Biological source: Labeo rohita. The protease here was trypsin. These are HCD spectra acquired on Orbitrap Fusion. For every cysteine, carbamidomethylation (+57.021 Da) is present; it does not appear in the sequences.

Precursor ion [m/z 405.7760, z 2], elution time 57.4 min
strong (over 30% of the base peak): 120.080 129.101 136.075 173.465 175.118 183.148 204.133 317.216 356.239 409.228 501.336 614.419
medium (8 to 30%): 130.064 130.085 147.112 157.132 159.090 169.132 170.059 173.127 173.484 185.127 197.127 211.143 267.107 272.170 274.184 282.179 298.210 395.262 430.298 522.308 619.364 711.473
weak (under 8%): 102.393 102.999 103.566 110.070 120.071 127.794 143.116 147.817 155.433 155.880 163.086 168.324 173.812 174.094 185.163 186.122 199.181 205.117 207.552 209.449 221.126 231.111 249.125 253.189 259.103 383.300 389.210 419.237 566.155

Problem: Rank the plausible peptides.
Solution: VPIALLGK
P(correct): 99%

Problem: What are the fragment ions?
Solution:
129.10: y1-H2O
130.09: y1-NH3
147.11: y1
169.13: a2
186.12: y2-H2O
197.13: b2
204.13: y2
282.18: PIA internal
298.21: IAL internal
317.22: y3
356.24: y7 2+
395.26: PIAL internal
430.30: y4
501.34: y5
614.42: y6
711.47: y7